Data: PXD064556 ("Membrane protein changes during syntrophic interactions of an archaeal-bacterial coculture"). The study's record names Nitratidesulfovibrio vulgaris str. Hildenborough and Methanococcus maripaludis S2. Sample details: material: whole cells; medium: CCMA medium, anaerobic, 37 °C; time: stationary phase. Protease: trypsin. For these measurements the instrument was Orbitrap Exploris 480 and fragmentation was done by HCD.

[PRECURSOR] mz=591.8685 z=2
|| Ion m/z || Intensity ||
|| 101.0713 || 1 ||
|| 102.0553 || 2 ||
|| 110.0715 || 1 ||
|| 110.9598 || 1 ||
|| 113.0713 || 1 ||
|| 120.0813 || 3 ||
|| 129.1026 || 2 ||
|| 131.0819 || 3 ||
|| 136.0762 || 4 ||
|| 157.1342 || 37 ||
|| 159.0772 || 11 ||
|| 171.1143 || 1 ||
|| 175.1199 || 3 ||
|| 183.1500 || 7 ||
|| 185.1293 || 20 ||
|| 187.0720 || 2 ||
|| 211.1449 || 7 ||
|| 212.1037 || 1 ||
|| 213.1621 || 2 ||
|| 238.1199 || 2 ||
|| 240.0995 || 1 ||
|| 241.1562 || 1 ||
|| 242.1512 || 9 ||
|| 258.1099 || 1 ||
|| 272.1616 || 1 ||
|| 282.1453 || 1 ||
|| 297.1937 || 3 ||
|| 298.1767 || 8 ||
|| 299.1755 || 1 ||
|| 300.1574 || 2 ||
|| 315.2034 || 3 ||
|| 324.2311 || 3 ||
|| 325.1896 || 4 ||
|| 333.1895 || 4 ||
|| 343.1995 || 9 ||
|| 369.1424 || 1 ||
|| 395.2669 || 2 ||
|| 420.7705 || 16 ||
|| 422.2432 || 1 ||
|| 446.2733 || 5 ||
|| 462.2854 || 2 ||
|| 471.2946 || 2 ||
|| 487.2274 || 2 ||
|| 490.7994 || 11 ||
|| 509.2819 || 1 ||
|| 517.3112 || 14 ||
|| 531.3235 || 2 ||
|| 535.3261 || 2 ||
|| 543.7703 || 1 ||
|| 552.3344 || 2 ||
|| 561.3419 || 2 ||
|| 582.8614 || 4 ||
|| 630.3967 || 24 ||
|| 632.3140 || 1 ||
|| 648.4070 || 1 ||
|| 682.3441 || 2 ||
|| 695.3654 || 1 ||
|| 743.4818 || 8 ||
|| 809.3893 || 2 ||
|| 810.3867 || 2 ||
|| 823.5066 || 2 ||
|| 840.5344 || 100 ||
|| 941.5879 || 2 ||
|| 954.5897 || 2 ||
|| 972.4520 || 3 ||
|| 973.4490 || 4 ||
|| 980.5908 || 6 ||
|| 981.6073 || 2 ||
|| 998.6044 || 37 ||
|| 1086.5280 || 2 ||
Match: AIGTPIIALTGR (prob. 0.99)
Calculated mass: 1181.7132 Da
Precursor mass error: +7.8 ppm
Explained intensity: 83%
Backbone bonds with an ion: 9 of 11
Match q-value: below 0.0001
Precursor neutral mass: 1181.722 Da
Order not shown by the fragments: A1-I2, T10-G11
Assigned peaks:
- 131.0819: GT-CO internal
- 157.1342: a2
- 159.0772: GT internal
- 171.1143: IG internal
- 175.1199: y1
- 183.1500: PI-CO internal
- 185.1293: b2
- 211.1449: PI internal
- 242.1512: b3
- 272.1616: IGT internal
- 315.2034: a4
- 324.2311: PII internal
- 325.1896: b4-H2O
- 333.1895: y3
- 343.1995: b4
- 395.2669: PIIA internal
- 420.7705: y8++
- 422.2432: b5-H2O
- 446.2733: y4
- 462.2854: y9-H2O++
- 471.2946: y9++
- 490.7994: y10-H2O++
- 517.3112: y5
- 535.3261: b6-H2O
- 582.8614: precursor-H2O++
- 630.3967: y6
- 648.4070: b7-H2O
- 743.4818: y7
- 823.5066: y8-NH3
- 840.5344: y8
- 941.5879: y9
- 980.5908: y10-H2O
- 998.6044: y10